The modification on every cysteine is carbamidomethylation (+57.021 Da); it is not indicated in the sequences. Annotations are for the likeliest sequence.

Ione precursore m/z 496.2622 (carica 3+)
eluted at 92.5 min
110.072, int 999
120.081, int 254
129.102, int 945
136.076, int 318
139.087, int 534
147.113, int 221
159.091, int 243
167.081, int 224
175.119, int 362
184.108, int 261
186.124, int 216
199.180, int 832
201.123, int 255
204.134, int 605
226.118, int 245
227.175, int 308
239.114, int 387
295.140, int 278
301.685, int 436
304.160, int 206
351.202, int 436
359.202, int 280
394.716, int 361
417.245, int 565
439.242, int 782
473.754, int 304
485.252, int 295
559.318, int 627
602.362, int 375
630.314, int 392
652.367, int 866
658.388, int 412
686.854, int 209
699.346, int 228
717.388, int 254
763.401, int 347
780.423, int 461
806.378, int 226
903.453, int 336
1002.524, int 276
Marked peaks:
- 175.119: y(1)
- 304.160: y(2)
- 417.245: y(3)
- 602.362: y(5)
- 301.685: y(5)(2+)
- 717.388: y(6)
- 359.202: y(6)(2+)
- 394.716: y(7)(2+)
- 903.453: y(8)
- 1002.524: y(9)
- 239.114: b(2)
- 485.252: b(4)
- 699.346: b(6)
- 110.072: imm(H)
- 120.081: imm(F)
ID: HTFVVDADGKLER (very strong)
Theoretical neutral mass: 1485.7576 Da
Error: +4.8 ppm
Matched intensity: 35%
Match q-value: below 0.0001
Order taken from the database: H1-T2, F3-V4, G9-K10

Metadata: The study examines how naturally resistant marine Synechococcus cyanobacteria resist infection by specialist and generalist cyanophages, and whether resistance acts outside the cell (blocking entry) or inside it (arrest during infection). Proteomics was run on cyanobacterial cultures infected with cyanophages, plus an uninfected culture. Conditions of this sample: organism: Synechococcus; treatment: cyanophage infection. Enzyme: trypsin. Setup: Q Exactive, HCD.